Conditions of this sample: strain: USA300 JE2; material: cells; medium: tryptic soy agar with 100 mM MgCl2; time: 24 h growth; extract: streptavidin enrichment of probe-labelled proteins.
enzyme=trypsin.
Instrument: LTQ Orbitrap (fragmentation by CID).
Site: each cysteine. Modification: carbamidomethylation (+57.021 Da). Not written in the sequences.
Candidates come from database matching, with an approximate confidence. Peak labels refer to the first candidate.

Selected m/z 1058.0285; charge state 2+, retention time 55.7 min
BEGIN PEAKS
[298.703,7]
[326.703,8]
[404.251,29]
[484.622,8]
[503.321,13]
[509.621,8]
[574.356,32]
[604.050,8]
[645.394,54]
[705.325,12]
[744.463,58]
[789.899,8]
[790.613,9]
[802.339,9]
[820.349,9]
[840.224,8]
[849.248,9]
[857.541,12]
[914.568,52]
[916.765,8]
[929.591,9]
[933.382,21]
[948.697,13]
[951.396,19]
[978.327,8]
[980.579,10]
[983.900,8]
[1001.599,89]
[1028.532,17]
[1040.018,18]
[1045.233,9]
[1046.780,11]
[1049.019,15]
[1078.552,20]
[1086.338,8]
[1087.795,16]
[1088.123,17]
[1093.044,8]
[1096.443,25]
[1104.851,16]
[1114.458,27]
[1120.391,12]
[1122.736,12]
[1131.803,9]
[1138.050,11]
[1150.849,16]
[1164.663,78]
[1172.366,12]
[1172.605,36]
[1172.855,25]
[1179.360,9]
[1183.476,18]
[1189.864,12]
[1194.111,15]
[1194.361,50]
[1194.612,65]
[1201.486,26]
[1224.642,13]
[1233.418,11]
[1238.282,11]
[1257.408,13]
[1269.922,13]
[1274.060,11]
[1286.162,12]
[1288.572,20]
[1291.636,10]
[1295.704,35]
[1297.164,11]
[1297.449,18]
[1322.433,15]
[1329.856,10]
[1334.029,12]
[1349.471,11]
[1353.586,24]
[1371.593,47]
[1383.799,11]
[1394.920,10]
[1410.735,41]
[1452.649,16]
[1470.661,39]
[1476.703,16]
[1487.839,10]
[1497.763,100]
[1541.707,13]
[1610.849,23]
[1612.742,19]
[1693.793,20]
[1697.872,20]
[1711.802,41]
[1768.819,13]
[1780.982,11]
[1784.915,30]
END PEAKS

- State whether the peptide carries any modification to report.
  No modifications to list.

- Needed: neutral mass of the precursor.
  Evaluating 2 × (m/z − 1.00728) gives 2114.042 Da.

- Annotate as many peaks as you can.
  404.251 is y4, 503.321 is y5, 574.356 is y6, 645.394 is y7, 744.463 is y8, 857.541 is y9, 914.568 is y10, 1001.599 is y11, 1164.663 is y12, 1295.704 is y13, 1410.735 is y14, 1497.763 is y15, 1610.849 is y16, 1697.872 is y17, 1784.915 is y18, 705.325 is b7, 820.349 is b8, 951.396 is b9, 1114.458 is b10, 1201.486 is b11, 1371.593 is b13, 1470.661 is b14, 1541.707 is b15, 1612.742 is b16, 1711.802 is b17, 1768.819 is b18, 802.339 is b8-H2O, 933.382 is b9-H2O, 1096.443 is b10-H2O, 1183.476 is b11-H2O, 1353.586 is b13-H2O, 1452.649 is b14-H2O, 1693.793 is b17-H2O, 1049.019 is p-H2O++

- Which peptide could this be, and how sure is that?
  CAVSSLSDMYSGIVAAVGSLK
Reliability: almost certain, 98%
Other possibilities: none close